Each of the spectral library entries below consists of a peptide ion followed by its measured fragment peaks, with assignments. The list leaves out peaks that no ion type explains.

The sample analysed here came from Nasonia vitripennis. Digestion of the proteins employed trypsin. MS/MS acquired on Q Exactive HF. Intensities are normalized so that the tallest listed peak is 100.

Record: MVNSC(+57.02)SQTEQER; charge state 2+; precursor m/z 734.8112
[
[104.053, 18] [imm(M)]
[175.119, 36] [y1+]
[202.081, 12] [int(NS)]
[203.121, 100] [a2+]
[231.116, 37] [b2+]
[345.158, 11] [b3+]
[362.114, 6] [int(NSC(+57.02))]
[432.215, 10] [y3+]
[561.259, 9] [y4+]
[662.310, 35] [y5+]
[790.363, 28] [y6+]
[877.405, 66] [y7+]
[1037.428, 44] [y8+]
[1124.461, 52] [y9+]
[1221.491, 19] [y10-NH3+]
[1238.513, 67] [y10+]
]
Probability correct: 99%

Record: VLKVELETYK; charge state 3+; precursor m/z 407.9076
[
[86.097, 89] [imm(L/I)]
[102.055, 9] [imm(E)]
[129.102, 100] [y1-H2O+]
[130.086, 15] [y1-NH3+]
[136.075, 15] [imm(Y)]
[147.112, 33] [y1+]
[185.164, 19] [a2+]
[213.159, 4] [b2+]
[310.175, 7] [y2+]
[341.254, 4] [b3+]
[357.214, 5] [int(KVE)]
[411.223, 9] [y3+]
[496.769, 4] [y8-NH3++]
[505.283, 14] [y8++]
[522.256, 4] [y4-H2O+]
[540.263, 8] [y4+]
[561.823, 8] [y9++]
[569.361, 4] [b5+]
[653.347, 7] [y5+]
[782.385, 9] [y6+]
[881.459, 26] [y7+]
]
Probability correct: 99%

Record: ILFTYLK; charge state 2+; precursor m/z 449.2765
[
[84.081, 9] [imm(K-NH3)]
[86.097, 100] [imm(L/I)]
[120.081, 12] [imm(F)]
[129.102, 9] [y1-H2O+]
[130.086, 4] [y1-NH3+]
[136.076, 9] [imm(Y)]
[147.112, 11] [y1+]
[199.180, 36] [a2+]
[227.175, 11] [b2+]
[231.112, 1] [int(FT-H2O)]
[233.163, 3] [int(LF-CO)]
[249.122, 4] [int(FT)]
[260.196, 6] [y2+]
[261.158, 1] [int(LF)]
[265.117, 1] [int(TY)]
[394.174, 7] [int(FTY-H2O)]
[412.185, 4] [int(FTY)]
[423.258, 4] [y3+]
[524.309, 5] [y4+]
[653.365, 1] [y5-H2O+]
[671.374, 13] [y5+]
[784.454, 4] [y6+]
]
Probability correct: 99%

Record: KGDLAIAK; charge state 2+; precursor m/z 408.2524
[
[84.081, 79] [imm(K-NH3)]
[86.097, 28] [imm(L/I)]
[101.108, 3] [a1+]
[129.102, 100] [y1-H2O+]
[130.087, 17] [y1-NH3+]
[147.113, 29] [y1+]
[169.098, 1] [b2-NH3+]
[200.140, 3] [y2-H2O+]
[201.123, 2] [y2-NH3+]
[218.150, 19] [y2+]
[284.123, 2] [b3-NH3+]
[286.139, 3] [int(GDL)]
[301.151, 2] [b3+]
[331.236, 4] [y3+]
[357.177, 9] [int(GDLA)]
[399.739, 30] [precursor-NH3++]
[402.268, 3] [y4+]
[468.246, 6] [b5-NH3+]
[485.274, 8] [b5+]
[515.356, 2] [y5+]
[598.359, 4] [b6+]
[630.381, 2] [y6+]
[687.399, 9] [y7+]
]
Probability correct: 99%

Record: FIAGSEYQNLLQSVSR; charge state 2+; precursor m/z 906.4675
[
[136.076, 23] [imm(Y)]
[175.119, 40] [y1+]
[216.097, 17] [int(AGS)]
[233.165, 100] [a2+]
[242.148, 16] [int(IAG)]
[261.159, 53] [b2+]
[262.153, 19] [y2+]
[448.253, 35] [y4+]
[576.308, 28] [y5+]
[689.394, 28] [y6+]
[916.524, 28] [y8+]
[1044.577, 34] [y9+]
[1207.645, 37] [y10+]
[1336.676, 15] [y11+]
[1480.738, 25] [y13+]
[1551.784, 36] [y14+]
]
Probability correct: 99%

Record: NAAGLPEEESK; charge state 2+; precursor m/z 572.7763
[
[84.081, 11] [imm(K-NH3)]
[86.097, 18] [imm(L/I)]
[87.056, 8] [a1+]
[102.055, 4] [imm(E)]
[129.102, 24] [y1-H2O+]
[147.113, 10] [y1+]
[158.092, 64] [a2+]
[186.088, 60] [b2+]
[200.102, 3] [int(AAG)]
[234.145, 3] [y2+]
[239.115, 4] [b3-H2O+]
[240.097, 11] [b3-NH3+]
[257.125, 24] [b3+]
[297.120, 5] [b4-NH3+]
[314.145, 20] [b4+]
[356.144, 8] [int(PEE)]
[359.667, 4] [y6++]
[399.236, 3] [a5+]
[427.230, 5] [b5+]
[485.187, 11] [int(PEEE)]
[492.227, 8] [y4+]
[700.310, 5] [y6-H2O+]
[718.324, 100] [y6+]
[831.409, 5] [y7+]
[888.427, 38] [y8+]
[959.467, 38] [y9+]
]
Probability correct: 99%